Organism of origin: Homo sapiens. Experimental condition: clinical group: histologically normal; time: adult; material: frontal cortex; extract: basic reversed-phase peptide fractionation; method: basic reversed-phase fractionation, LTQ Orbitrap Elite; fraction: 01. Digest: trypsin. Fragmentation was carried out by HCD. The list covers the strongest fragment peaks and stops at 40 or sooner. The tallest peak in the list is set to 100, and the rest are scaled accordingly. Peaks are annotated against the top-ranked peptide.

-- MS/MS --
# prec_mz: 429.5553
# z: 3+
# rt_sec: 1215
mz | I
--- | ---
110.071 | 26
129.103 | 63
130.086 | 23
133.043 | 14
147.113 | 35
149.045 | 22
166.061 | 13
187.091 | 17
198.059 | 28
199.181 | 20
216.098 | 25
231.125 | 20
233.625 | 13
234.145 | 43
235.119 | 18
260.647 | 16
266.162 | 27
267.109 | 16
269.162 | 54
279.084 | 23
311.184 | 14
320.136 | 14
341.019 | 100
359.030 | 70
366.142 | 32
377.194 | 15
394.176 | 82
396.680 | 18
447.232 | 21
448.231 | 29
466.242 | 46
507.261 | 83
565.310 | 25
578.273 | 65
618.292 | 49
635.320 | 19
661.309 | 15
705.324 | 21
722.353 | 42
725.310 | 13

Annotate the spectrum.
147.113 [y1 +K] | 234.145 [y2 +S] | 394.176 [y3 +C[Carbamidomethyl]] | 507.261 [y4 +L] | 635.320 [y5 +Q] | 722.353 [y6 +S] | 266.162 [b2 +KH] | 466.242 [b4 +EA] | 233.625 [b4^2+] | 565.310 [b5 +V] | 129.103 [y1-H2O] | 130.086 [y1-NH3] | 618.292 [y5-NH3] | 705.324 [y6-NH3] | 377.194 [b3-H2O] | 448.231 [b4-H2O] | 216.098 [internal-SQ] | 267.109 [internal-HE] | 110.071 [imm H] | 133.043 [imm C(cam)]

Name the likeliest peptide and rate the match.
{"KHEAVSQLC[Carbamidomethyl]SK": "98%"}

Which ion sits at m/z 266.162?
The identity of the m/z 266.162 peak is b2: the first 2 residues (KH), charge 1+.

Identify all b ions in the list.
b2, b4 and b5.